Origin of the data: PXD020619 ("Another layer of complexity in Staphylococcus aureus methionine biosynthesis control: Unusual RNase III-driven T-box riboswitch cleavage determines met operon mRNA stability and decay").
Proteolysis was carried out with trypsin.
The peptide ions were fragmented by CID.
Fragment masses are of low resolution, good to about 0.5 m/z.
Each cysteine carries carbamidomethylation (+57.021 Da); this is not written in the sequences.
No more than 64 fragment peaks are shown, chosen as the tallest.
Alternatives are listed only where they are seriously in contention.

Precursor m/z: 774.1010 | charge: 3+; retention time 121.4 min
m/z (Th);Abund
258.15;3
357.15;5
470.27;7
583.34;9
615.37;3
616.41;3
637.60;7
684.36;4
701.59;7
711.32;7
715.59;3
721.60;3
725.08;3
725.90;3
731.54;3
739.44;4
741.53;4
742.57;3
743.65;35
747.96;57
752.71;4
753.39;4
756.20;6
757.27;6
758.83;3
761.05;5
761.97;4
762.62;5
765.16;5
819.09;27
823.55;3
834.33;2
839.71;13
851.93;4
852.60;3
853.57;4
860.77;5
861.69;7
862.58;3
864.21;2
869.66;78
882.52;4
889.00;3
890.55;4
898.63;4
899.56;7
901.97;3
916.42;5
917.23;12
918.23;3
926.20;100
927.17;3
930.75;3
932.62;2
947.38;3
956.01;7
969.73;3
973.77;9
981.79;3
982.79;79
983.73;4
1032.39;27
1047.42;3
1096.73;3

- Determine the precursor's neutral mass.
  It is 2319.281 Da, since (m/z − 1.00728) × 3 gives that value.

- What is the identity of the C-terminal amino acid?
  Lysine [K].

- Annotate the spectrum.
  y8 = 839.71 | y12++ = 637.60 | y15++ +DTF = 819.09 | y16++ +T = 869.66 | y17++ +L = 926.20 | y18++ +I = 982.79 | y19++ +V = 1032.39 | y20++ +E = 1096.73 | b3 +GAE = 258.15 | b4 +V = 357.15 | b5 +I = 470.27 | b6 +L = 583.34 | b7 +T = 684.36 | b10 +DTF = 1047.42 | b14++ = 741.53 | y17-H2O++ = 917.23 | y18-H2O++ = 973.77

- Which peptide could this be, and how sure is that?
  GAEVILTDTFALNK[Label:13C(6)15N(2)]PAQGLFAK[Label:13C(6)15N(2)]
Reliability: 0.99

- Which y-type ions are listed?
  y8, y12, y15, y16, y17, y18, y19 and y20.

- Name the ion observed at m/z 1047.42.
  m/z 1047.42 is assigned as b10, that is, the first 10 residues (GAEVILTDTF), charge 1+.

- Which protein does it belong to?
  Acetyltransferase, GNAT family protein (NWMN_1331, A0A0H3KGF0), residues 117 to 138.

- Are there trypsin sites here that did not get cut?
  None present.